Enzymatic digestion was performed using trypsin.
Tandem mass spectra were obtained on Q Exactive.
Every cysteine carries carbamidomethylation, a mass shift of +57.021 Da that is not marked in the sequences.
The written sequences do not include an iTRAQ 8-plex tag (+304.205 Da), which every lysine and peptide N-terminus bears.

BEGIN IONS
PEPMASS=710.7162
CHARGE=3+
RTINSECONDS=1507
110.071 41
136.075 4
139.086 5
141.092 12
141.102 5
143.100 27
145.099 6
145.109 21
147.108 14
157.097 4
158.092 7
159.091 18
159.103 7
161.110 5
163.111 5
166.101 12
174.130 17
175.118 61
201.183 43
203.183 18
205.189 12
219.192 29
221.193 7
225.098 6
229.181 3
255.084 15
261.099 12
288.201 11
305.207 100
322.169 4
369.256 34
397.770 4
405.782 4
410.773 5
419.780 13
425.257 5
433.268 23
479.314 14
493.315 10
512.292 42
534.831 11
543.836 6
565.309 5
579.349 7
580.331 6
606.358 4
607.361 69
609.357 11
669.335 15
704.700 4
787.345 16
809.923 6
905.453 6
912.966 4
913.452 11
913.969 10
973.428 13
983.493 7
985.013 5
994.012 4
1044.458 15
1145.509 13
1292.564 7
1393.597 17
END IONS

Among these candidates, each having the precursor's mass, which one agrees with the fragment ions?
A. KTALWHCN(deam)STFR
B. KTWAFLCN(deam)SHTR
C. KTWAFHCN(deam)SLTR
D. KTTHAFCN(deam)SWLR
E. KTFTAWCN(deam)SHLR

E = KTFTAWCN(deam)SHLR. The number of matched b and y ions is 4 for A, 4 for B, 4 for C, 5 for D and 15 for E.

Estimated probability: 99%
Fragment annotation: {"110.071": "imm(H)", "158.092": "y1-NH3", "159.091": "imm(W)", "175.118": "y1", "288.201": "y2", "369.256": "b1 2+", "410.773": "b2-H2O 2+", "419.780": "b2 2+", "425.257": "y3", "493.315": "b3 2+", "512.292": "y4", "534.831": "b4-H2O 2+", "543.836": "b4 2+", "579.349": "b5 2+", "704.700": "precursor-H2O 3+", "787.345": "y6", "809.923": "b8 2+", "912.966": "b10-H2O 2+", "913.452": "b10-NH3 2+", "973.428": "y7", "1044.458": "y8", "1145.509": "y9", "1292.564": "y10"}